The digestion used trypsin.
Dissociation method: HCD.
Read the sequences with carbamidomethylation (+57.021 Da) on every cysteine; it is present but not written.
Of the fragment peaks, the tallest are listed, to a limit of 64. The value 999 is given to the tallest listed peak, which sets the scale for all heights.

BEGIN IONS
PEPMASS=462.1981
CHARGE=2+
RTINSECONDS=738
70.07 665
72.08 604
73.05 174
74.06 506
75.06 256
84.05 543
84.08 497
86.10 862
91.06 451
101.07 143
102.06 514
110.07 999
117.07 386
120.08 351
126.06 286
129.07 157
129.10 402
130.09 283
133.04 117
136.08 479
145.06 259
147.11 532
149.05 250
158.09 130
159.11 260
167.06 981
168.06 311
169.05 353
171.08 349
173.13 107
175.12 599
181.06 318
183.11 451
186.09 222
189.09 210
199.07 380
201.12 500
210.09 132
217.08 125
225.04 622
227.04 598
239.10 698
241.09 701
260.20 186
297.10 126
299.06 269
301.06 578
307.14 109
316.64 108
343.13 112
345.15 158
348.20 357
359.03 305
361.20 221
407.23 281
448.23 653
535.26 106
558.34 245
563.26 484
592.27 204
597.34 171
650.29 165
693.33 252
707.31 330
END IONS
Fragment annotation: {"448.23": "y3", "175.12": "y1", "84.05": "Imm-E-H2O", "102.06": "a1", "563.26": "y4", "199.07": "b2-H2O", "707.31": "y6", "361.20": "y2", "189.09": "a2", "650.29": "y5", "345.15": "y6-H2O(2+)", "158.09": "y1-NH3", "217.08": "b2", "343.13": "b4-H2O", "316.64": "y5-H2O(2+)"}
Call: ESGSDSWR (confident, 99%)
Monoisotopic mass: 922.3781 Da | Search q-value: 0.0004 | Neutral mass: 922.382 Da